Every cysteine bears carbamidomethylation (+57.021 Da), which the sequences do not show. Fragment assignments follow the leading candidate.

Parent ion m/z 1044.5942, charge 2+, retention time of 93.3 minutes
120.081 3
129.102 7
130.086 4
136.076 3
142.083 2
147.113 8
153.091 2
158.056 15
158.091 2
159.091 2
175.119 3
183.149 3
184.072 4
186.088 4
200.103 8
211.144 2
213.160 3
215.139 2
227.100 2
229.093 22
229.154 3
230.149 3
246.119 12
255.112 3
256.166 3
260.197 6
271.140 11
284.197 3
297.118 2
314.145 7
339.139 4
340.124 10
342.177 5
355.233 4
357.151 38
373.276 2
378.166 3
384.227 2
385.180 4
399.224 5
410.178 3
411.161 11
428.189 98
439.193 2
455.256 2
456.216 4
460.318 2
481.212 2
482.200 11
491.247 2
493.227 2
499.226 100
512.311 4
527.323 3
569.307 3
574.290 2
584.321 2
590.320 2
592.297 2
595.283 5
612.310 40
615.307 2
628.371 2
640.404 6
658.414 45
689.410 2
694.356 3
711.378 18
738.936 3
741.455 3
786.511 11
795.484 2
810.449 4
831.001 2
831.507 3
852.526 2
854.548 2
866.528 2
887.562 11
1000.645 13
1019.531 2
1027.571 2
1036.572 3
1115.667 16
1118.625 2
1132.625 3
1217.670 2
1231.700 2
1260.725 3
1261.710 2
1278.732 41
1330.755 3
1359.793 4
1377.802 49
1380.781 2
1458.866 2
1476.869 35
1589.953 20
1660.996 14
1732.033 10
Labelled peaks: 499.23 [b5] | 428.19 [b4] | 1377.80 [y12] | 658.41 [y6] | 1278.73 [y11] | 612.31 [b6] | 357.15 [b3] | 1476.87 [y13] | 229.09 [b2] | 1589.95 [y14] | 711.38 [b7] | 1115.67 [y10] | 158.06 [b1] | 1661.00 [y15] | 1000.65 [y9] | 411.16 [b4-NH3] | 482.20 [b5-NH3] | 786.51 [y7] | 271.14 [int. AQA] | 887.56 [y8] | 1732.03 [y16] | 340.12 [b3-NH3] | 200.10 [int. AQ] | 147.11 [y1] | 129.10 [y1-H2O] | 640.40 [y6-H2O] | 260.20 [y2] | 399.22 [int. PTSL] | 342.18 [int. AQAA] | 595.28 [b6-NH3] | 810.45 [b8] | 512.31 [int. PTSLI] | 355.23 [int. AALV] | 130.09 [y1-NH3] | 1359.79 [y12-H2O] | 339.14 [b3-H2O] | 378.17 [int. VYD] | 256.17 [int. AAL] | 136.08 [immonium Y] | 230.15 [int. TK] | 284.20 [int. ALV] | 738.94 [y13^2] | 410.18 [b4-H2O] | 1260.73 [y11-H2O] | 831.51 [y15^2 isotope] | 694.36 [b7-NH3] | 213.16 [int. LV] | 215.14 [int. LT] | 795.48 [y14^2] | 1458.87 [y13-H2O] | 866.53 [y16^2] | 384.23 [int. QAAL] | 460.32 [y4] | 481.21 [b5-H2O] | 689.41 [y12^2] | 493.23 [int. YDLT] | 491.25 [int. VYDL] | 373.28 [y3] | 831.00 [y15^2] | 1261.71 [y11-NH3]
Top hit: (carb)-NAQAALVVYDLTKPTSLIK
Est. probability: 85%
Lower-ranked matches: none close
Modifications: carbamylation on the N-terminus
Precursor mass error: +5.4 ppm
Matched intensity: 87%
Bonds covered: 17 of 18
From protein: Vacuolar protein sorting-associated protein 21 (VPS21, A0ABP0ARD1)
Stretches of unproven order: P14-T15

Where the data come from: The material is from Sporothrix sp. Extracellular vesicles were isolated from two sporotrichosis agents, Sporothrix brasiliensis and Sporothrix schenckii, grown on solid medium, and their protein cargo was characterised by label-free proteomics to find shared and species-specific components. Three biological replicates per species were run, mostly in technical duplicate. The peptides come from proteins digested with trypsin. Fragmentation was carried out by HCD, with Orbitrap Exploris 480 as the instrument.